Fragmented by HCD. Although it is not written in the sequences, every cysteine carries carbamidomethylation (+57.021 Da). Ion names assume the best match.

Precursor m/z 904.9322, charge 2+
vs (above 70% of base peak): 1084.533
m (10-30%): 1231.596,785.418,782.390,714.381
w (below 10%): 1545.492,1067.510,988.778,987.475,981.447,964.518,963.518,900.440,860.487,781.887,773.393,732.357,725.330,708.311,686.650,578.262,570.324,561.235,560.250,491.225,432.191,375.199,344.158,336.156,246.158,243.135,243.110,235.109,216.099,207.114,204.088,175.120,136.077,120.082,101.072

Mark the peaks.
175.120: y1+ +R, 246.158: y2+ +A, 375.199: y3+ +E, 714.381: y6+ +PLE, 785.418: y7+ +A, 900.440: y8+ +D, 987.475: y9+ +S, 1084.533: y10+ +P, 1231.596: y11+ +F, 235.109: b2+ +SF, 336.156: b3+ +T, 578.262: b5+ +NQ, 725.330: b6+ +F, 1067.510: y10-NH3+, 432.191: b4-H2O+, 560.250: b5-H2O+, 561.235: b5-NH3+, 708.311: b6-NH3+, 207.114: a2+, 216.099: int TN, 243.110: int NQ, 243.135: int LE, 344.158: int TNQ, 491.225: int FTNQ, 101.072: imm. Q, 120.082: imm. F

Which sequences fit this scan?
SFTNQFPSDAPLEEAR
Certainty: very high, 99%
Alternatives: -

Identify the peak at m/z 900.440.
m/z 900.440 is labelled y8+, which refers to the last 8 residues (DAPLEEAR), charge 1+.

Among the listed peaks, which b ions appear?
b2, b3, b5 and b6.

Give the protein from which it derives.
UBX domain-containing protein 4 (UBXN4, Q92575), residues 331 to 346.

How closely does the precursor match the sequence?
m/z calculated: 904.9261. Resulting error: +6.7 ppm.